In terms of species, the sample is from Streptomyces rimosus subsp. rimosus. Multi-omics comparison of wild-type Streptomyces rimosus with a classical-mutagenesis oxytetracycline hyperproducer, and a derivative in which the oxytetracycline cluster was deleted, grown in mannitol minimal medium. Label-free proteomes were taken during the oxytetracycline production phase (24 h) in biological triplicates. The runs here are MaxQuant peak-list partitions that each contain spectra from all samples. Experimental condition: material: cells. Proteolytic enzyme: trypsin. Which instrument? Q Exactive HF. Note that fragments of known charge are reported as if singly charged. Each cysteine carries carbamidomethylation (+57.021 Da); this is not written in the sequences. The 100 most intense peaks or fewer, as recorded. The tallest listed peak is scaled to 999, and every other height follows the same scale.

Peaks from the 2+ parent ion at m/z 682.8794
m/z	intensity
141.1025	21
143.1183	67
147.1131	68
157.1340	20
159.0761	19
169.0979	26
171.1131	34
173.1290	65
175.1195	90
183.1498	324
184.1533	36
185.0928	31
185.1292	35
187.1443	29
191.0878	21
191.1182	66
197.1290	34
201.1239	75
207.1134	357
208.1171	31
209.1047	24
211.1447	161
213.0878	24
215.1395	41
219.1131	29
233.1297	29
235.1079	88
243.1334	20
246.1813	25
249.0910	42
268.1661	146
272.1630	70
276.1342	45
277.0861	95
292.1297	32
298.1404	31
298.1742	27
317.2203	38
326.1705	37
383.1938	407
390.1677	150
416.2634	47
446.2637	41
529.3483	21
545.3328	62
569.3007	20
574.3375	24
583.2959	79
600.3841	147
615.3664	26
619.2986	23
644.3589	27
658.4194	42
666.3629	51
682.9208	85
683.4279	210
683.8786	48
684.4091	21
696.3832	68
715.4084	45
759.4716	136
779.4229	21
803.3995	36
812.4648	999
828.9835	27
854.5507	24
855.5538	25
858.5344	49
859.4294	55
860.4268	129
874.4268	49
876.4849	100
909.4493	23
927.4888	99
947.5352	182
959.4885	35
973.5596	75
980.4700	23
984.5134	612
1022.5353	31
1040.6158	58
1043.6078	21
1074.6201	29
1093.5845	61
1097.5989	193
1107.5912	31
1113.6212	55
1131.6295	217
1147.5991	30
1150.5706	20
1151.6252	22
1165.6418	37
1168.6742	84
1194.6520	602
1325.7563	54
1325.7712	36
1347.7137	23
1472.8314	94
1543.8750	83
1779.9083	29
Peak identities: 175.1195 (y1 +R), 416.2634 (y4 +GAI), 529.3483 (y5 +L), 600.3841 (y6 +A), 715.4084 (y7 +D), 812.4648 (y8 +P), 927.4888 (y9 +D), 984.5134 (y10 +G), 1097.5989 (y11 +L), 1194.6520 (y12 +P), 171.1131 (b2 +GL), 268.1661 (b3 +P), 143.1183 (a2), 383.1938 (int. PLGD)
Sequence: GLPLGDPDALGAIR, 0.99
Mods: none
Elemental formula: C60H101N17O19
Monoisotopic mass: 1363.7460 Da
Precursor error: -1.3 ppm
Matched intensity: 41%
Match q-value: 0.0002
Protein match: Pyrethroid hydrolase (pytH1, A0ABY3ZBW1)
Location: 152-165
Species: Streptomyces rimosus
Residues whose order the peaks leave open: G1-L2, G11-I13